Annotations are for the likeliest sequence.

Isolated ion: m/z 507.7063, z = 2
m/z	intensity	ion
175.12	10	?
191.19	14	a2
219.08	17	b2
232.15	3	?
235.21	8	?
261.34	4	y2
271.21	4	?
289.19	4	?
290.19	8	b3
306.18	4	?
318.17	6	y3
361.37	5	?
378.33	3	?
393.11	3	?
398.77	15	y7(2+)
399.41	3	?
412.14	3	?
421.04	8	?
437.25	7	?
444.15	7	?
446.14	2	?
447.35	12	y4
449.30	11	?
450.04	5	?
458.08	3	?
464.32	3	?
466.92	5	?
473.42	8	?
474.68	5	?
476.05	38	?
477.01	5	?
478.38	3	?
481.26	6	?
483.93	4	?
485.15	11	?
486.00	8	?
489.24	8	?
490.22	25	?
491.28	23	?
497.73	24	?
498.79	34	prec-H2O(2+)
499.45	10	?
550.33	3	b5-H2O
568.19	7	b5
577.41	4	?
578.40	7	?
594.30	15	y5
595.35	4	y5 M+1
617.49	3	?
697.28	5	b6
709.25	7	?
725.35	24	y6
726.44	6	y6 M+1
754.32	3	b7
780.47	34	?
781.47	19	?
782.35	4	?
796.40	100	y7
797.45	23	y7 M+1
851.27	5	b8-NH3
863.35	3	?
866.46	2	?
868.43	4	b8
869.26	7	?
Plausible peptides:
* SMAMM(+15.99)EGNK | moderate, 80%
* SMAM(+15.99)MEGNK | very low, 20%
Precursor neutral mass: 1013.398 Da

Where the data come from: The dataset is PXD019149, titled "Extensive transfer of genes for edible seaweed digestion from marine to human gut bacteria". The sample was prepared from Bacteroides thetaiotaomicron. Conditions of this sample: strain: 3731. Proteolysis was carried out with trypsin. Instrument used: LTQ Orbitrap Classic. Fragmentation used: CID. Fragment tolerance: 0.5 m/z.